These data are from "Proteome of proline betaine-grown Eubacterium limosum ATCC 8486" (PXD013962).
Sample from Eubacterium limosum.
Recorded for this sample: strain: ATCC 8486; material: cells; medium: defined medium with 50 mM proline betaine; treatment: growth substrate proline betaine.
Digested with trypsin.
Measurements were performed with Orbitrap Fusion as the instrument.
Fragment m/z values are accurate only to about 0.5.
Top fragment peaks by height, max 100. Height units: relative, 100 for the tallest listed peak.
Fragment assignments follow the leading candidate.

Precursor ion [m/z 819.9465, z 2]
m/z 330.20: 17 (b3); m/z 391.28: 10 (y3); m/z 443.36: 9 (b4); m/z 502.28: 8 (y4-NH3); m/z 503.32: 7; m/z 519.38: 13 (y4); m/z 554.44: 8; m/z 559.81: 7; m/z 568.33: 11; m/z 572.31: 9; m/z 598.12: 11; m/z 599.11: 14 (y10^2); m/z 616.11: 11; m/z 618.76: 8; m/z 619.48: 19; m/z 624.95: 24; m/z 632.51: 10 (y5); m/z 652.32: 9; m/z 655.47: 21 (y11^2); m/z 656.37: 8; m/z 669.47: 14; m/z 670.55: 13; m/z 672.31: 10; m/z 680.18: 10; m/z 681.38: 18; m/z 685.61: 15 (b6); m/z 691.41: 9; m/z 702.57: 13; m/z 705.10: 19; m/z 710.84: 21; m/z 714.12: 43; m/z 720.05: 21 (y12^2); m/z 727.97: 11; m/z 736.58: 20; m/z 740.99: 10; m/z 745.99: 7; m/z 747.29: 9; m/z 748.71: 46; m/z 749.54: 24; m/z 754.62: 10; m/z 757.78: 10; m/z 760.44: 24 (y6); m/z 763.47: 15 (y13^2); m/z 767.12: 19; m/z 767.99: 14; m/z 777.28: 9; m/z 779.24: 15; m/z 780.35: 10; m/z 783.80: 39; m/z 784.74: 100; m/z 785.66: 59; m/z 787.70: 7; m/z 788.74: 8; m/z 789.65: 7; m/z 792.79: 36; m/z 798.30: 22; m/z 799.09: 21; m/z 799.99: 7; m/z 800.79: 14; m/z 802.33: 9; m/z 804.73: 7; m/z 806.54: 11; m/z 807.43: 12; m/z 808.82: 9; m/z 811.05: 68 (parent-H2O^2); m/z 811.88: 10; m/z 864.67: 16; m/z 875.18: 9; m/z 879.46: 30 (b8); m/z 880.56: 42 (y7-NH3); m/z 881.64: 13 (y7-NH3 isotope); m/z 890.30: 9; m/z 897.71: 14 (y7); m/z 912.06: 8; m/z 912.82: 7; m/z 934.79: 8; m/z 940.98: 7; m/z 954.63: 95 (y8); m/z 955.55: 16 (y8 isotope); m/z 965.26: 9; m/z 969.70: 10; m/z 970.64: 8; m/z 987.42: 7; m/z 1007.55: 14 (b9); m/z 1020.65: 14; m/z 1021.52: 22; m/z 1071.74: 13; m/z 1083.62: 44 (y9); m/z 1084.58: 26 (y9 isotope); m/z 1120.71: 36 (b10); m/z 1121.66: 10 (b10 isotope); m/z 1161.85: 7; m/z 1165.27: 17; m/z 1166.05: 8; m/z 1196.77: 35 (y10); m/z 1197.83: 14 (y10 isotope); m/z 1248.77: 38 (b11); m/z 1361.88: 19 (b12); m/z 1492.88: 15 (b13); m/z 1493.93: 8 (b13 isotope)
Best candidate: ISEILEGHQIQLMK
Confidence in the match: very high, 99%
PTMs: none
Elemental formula: C72H123N19O22S
Error: -1.6 ppm
Explained intensity: 40%
Order not shown by the fragments: none